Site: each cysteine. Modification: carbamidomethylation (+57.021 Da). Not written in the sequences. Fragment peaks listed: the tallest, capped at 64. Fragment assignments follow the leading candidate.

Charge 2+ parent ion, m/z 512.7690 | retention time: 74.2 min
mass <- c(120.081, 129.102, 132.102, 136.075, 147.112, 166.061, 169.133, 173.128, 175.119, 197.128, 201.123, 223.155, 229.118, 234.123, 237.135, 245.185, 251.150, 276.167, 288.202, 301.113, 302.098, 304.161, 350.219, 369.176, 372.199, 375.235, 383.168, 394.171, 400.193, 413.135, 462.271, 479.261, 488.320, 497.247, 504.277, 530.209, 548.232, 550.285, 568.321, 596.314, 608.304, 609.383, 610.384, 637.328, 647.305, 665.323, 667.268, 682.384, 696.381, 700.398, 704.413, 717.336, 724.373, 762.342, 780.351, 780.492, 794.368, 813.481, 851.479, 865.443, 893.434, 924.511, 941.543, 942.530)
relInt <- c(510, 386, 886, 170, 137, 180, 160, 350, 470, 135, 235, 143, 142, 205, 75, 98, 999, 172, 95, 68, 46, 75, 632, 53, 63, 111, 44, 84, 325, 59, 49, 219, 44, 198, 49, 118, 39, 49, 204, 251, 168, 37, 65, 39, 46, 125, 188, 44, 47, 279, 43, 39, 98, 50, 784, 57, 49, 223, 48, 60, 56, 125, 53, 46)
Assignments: 132.102 = y1; 223.155 = a2; 245.185 = y2; 251.150 = b2; 302.098 = int EGD; 350.219 = b3; 479.261 = b4; 608.304 = b5; 637.328 = a6; 665.323 = b6; 762.342 = b7-18; 780.351 = b7; 865.443 = a8; 893.434 = b8
Likeliest peptide: LHVEEGDIL
ID confidence: 0.99
Modified residues: none | Calculated mass: 1023.5237 Da | Mass error: -0.2 ppm | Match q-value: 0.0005 | Precursor neutral mass: 1023.523 Da | Order not fixed by the main ion series: L1-H2

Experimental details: The study covers Homo sapiens and Mus musculus. Protease for the digest: trypsin. The mass spectrometer used for acquisition was Orbitrap Exploris 480.